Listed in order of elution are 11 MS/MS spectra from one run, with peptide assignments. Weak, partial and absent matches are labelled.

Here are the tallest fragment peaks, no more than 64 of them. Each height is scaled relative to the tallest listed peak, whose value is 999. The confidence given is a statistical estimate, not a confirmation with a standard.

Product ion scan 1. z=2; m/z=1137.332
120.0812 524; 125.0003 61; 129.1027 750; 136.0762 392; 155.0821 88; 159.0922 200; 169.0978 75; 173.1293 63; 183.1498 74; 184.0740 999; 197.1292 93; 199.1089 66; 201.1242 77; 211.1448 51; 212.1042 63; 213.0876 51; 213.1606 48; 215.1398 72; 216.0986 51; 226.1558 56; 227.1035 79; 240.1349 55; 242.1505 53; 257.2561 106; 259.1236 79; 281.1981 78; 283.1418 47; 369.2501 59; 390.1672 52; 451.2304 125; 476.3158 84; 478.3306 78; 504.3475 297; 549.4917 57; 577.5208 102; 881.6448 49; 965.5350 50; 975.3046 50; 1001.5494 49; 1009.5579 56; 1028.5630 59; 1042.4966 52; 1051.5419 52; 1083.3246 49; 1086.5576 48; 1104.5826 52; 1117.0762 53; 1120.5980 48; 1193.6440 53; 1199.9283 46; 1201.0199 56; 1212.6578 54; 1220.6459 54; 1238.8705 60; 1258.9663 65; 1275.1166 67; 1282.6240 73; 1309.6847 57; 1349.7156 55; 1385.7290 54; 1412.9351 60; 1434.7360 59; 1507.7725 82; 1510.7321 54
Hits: no peptide assigned

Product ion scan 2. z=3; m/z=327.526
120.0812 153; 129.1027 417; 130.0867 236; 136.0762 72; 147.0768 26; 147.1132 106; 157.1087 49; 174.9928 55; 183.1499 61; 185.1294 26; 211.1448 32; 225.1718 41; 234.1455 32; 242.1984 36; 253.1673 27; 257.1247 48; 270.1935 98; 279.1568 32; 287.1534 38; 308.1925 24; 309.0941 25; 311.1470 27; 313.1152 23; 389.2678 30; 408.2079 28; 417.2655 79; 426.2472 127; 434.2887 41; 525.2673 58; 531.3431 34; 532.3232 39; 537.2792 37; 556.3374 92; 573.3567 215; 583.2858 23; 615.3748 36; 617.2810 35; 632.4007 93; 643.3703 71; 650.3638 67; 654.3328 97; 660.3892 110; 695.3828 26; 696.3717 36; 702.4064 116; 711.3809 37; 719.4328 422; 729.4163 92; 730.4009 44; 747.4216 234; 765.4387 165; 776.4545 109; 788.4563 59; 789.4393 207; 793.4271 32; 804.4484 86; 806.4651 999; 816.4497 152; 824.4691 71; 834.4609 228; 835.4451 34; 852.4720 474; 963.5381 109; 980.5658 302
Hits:
1) RLFRSSSK	strong
Elemental formula: C42H73N15O12; Monoisotopic mass: 979.5563 Da; Intensity explained: 63%; Source protein: Terminal nucleotidyltransferase 4B (TENT4B, Q8NDF8); Residues the ladder does not order: none
Fragment ions: y1 147.11, y2 234.15, y4 408.21, y6 711.38, y7 824.47, b2 270.19, b3 417.27, b4 573.36, b5 660.39, b6 747.42, b7 834.46, y1-H2O 129.10, y1-NH3 130.09, y7-H2O 806.47, b2-NH3 253.17, b4-NH3 556.34, b5-NH3 643.37, b6-H2O 729.42, b6-NH3 730.40, b7-H2O 816.45, a2 242.20, a3 389.27, a5 632.40, a6 719.43, parent 980.57, immonium F 120.08

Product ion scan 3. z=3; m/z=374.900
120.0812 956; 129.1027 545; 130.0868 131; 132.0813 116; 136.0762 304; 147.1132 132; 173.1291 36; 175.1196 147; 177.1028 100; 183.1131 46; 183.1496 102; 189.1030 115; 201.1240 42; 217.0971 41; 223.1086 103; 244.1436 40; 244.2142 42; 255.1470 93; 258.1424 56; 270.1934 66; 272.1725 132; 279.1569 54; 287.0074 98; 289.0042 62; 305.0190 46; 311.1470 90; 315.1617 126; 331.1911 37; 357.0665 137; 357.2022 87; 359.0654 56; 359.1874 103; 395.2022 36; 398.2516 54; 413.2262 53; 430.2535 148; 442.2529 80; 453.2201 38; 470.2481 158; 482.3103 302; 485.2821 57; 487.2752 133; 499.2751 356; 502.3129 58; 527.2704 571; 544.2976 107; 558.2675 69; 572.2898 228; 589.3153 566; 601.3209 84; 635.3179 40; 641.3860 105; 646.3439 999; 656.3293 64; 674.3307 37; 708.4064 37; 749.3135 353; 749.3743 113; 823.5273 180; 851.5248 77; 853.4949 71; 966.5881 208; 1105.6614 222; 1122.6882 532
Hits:
1) RERKALPPR	moderate
Fragment ions: y1 175.12, y2 272.17, y4 482.31, y8 966.59, b3 442.25, b5 641.39, b7 851.52, y2-NH3 255.15, a7 823.53, parent 1122.69

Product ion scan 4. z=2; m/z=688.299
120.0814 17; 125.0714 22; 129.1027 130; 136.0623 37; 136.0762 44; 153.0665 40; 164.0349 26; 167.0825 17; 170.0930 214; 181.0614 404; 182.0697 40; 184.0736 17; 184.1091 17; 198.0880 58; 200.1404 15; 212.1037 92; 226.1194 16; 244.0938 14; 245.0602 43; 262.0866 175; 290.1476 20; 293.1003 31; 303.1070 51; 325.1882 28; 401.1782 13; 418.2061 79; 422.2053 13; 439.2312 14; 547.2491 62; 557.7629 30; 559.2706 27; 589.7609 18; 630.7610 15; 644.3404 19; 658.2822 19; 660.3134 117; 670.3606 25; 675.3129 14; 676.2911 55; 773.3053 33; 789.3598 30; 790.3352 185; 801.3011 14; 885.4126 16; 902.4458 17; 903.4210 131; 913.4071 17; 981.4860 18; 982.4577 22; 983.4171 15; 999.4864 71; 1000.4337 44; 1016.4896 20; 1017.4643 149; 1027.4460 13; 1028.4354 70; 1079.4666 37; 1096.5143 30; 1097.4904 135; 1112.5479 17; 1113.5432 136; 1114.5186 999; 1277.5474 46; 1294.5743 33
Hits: no reliable match

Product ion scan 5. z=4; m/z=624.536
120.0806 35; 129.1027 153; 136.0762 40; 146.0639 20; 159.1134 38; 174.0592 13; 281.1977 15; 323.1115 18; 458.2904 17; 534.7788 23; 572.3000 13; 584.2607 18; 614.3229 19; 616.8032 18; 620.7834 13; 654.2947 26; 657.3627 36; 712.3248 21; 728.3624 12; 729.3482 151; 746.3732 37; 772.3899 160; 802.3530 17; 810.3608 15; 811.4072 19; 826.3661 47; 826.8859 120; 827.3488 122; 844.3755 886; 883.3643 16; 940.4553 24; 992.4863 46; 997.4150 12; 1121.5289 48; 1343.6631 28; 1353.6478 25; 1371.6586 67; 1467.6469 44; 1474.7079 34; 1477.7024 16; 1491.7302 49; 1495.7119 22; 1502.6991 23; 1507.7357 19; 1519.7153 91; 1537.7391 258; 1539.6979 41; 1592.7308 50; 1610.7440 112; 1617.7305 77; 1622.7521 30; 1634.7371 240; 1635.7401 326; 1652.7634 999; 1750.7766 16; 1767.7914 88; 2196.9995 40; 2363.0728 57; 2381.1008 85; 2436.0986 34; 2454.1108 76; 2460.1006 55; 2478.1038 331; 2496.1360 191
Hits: unknown

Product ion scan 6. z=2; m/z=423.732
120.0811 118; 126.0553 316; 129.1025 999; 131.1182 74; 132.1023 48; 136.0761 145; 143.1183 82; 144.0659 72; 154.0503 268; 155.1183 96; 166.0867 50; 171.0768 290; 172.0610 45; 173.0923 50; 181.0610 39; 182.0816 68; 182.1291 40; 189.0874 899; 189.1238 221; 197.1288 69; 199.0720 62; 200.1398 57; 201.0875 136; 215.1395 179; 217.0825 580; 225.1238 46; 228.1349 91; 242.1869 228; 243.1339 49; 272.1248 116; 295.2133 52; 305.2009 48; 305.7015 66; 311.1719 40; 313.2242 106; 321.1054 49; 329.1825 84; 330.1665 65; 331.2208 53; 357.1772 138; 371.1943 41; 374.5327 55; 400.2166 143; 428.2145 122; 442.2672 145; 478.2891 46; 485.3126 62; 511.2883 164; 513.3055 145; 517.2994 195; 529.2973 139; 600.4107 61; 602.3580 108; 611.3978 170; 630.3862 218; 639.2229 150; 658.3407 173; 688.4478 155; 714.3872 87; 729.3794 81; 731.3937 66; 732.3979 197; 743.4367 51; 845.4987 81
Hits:
1) SELKAEAV	moderate
2) ESLKAELG	very weak
Another sequence also explains some of the peaks.
Fragment ions under the best match: y2 189.12, y5 517.30, y6 630.39, b2 217.08, b3 330.17, b5 529.30, b6 658.34, b7 729.38, y4-H2O 371.19, b2-H2O 199.07, b5-H2O 511.29, a2 189.09, int. AEA 272.12, int. KAE-H2O 311.17, int. LKA 313.22, int. KAE 329.18, int. KAEA 400.22, int. ELKA 442.27

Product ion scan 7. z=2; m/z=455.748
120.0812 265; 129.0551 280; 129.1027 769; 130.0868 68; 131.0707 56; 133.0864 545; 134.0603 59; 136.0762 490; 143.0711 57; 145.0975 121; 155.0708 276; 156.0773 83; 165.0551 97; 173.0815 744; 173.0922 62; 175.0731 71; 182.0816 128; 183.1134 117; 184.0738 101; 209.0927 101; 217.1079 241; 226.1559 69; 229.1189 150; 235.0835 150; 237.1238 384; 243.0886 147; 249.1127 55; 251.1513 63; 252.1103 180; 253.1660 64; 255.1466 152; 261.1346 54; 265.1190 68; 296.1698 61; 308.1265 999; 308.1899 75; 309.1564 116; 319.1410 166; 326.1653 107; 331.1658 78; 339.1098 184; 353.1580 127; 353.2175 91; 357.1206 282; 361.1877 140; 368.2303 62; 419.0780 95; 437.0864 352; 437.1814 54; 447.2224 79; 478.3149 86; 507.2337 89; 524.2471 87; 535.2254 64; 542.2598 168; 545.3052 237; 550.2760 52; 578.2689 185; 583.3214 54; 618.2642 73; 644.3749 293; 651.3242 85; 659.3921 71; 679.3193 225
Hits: unassigned

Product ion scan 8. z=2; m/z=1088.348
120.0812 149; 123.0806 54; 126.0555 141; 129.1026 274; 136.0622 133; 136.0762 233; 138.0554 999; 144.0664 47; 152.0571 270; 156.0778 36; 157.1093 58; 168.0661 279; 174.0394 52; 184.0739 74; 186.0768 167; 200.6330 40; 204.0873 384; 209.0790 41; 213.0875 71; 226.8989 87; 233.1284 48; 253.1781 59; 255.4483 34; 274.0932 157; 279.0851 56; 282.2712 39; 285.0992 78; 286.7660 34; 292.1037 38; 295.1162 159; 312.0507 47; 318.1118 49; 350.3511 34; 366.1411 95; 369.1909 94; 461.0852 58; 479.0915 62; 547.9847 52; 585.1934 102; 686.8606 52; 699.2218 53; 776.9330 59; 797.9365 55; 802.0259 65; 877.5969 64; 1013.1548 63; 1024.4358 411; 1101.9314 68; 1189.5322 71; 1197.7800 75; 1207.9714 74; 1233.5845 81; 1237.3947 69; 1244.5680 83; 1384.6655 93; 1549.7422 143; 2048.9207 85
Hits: no peptide assigned

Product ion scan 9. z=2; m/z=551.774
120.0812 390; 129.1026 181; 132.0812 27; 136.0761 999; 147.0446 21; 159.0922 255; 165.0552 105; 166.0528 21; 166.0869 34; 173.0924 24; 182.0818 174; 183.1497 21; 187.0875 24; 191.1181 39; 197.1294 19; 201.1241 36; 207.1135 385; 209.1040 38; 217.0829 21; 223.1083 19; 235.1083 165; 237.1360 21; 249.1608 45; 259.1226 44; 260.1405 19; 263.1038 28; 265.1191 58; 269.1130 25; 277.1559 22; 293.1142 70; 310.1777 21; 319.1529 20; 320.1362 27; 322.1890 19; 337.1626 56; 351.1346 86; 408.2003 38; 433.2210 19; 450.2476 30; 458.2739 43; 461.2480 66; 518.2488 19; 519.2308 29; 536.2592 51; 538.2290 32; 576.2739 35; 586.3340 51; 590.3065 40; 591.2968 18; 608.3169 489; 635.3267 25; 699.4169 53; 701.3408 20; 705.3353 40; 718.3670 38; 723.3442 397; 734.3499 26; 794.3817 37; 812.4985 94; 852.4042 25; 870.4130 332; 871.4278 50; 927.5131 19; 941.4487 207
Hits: not identified

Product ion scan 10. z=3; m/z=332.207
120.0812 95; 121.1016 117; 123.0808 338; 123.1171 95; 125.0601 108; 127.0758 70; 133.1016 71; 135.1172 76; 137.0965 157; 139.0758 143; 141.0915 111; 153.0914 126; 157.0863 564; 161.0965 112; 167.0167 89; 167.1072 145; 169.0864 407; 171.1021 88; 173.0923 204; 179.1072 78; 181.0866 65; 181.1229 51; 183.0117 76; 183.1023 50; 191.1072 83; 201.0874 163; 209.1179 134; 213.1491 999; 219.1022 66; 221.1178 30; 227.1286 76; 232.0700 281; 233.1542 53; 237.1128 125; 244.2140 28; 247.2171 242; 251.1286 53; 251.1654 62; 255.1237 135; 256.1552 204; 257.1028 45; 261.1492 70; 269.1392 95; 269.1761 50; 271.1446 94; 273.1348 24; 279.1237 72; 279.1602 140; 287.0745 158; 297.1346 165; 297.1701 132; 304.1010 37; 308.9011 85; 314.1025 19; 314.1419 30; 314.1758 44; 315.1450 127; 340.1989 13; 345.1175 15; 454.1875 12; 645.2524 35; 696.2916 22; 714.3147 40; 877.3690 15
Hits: unknown

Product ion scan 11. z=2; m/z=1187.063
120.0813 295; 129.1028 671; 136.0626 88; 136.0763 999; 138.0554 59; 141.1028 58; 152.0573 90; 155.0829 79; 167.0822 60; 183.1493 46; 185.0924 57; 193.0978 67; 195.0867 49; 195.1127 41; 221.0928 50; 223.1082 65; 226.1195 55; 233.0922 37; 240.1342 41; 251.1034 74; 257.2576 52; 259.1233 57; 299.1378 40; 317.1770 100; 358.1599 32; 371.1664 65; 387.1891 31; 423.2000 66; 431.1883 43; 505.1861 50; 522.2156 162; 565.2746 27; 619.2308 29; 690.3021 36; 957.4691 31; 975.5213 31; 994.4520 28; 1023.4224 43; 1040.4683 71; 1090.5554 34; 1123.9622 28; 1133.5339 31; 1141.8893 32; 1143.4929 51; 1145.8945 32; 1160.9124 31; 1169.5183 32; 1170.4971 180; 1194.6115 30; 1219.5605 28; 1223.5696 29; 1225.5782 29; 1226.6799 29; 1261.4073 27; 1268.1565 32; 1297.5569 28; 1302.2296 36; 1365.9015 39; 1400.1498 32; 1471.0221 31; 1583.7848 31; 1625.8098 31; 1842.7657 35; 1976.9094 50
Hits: no reliable match

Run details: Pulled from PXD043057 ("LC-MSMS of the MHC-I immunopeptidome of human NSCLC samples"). Species sampled: Homo sapiens. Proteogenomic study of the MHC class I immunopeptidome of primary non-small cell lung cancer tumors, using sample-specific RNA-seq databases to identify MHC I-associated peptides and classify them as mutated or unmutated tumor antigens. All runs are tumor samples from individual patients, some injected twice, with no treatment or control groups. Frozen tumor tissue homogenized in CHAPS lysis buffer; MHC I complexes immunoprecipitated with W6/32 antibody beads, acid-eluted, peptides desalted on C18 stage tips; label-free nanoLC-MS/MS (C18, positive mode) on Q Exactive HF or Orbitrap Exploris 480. The sample: material: lung tumor tissue; clinical group: non-small cell lung carcinoma; extract: MHC class I immunoprecipitation (W6/32), eluted peptides. Keep in mind that nobody digested this sample with a protease before measuring it.